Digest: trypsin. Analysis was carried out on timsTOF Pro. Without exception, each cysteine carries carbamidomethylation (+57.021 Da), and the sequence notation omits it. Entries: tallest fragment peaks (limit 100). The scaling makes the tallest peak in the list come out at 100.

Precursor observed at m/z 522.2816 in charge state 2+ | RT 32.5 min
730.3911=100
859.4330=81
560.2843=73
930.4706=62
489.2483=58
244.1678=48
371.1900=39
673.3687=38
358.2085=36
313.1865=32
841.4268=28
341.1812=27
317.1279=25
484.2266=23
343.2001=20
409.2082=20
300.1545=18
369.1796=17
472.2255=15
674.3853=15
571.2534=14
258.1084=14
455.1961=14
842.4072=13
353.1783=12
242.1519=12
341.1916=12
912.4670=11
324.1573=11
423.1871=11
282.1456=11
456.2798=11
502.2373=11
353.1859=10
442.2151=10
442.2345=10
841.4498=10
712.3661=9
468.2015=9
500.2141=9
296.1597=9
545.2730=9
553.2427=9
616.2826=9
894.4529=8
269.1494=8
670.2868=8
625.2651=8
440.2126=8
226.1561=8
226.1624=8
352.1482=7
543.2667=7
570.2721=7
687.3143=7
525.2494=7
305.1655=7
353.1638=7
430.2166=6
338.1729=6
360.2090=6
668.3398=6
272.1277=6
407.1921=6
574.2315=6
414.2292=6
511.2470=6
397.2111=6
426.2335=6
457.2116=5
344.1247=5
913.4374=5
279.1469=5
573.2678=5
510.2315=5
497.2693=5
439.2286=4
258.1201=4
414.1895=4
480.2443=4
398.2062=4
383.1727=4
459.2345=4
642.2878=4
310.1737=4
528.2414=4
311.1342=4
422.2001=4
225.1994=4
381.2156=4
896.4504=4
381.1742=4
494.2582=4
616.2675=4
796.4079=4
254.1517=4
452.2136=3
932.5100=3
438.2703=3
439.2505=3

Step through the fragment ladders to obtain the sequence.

The precursor has m/z 522.2816 and charge 2+, which gives a neutral mass of 1042.549 Da.

y series, read from the C-terminus, starting from water plus a proton (19.018):
y2 244.1678: +225.1500 = possibly K + P
y3 358.2085: +114.0407 = N
y4 489.2483: +131.0398 = M
y5 560.2843: +71.0360 = A
y6 673.3687: +113.0844 = L/I
y7 730.3911: +57.0224 = G
y8 859.4330: +129.0419 = E
y9 930.4706: +71.0376 = A
Subtracting the last y ion from MH+: 113.09 = L/I

From these steps alone: LAEGLAMN[gap 225.1500]. Mass does not tell L from I, so L stands for either.

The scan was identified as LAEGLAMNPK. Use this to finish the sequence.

225.1500: PK, 225.148 by calculation
Peptide mass: 1042.548 Da (calculated).

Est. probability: 0.99
Peaks accounted for: 226.16 [y2-H2O] | 242.15 [internal-GLA] | 244.17 [y2] | 258.11 [internal-AEG] | 282.15 [internal-EGL-H2O] | 296.16 [b3-H2O] | 300.15 [internal-EGL] | 317.13 [internal-AMN] | 341.18 [y3-NH3] | 343.20 [a4] | 353.18 [b4-H2O] | 358.21 [y3] | 371.19 [b4] | 430.22 [y8^2] | 472.23 [y4-NH3] | 489.25 [y4] | 560.28 [y5] | 668.34 [b7-H2O] | 673.37 [y6] | 730.39 [y7] | 841.43 [y8-H2O] | 842.41 [y8-NH3] | 859.43 [y8] | 912.47 [y9-H2O] | 913.44 [y9-NH3] | 930.47 [y9]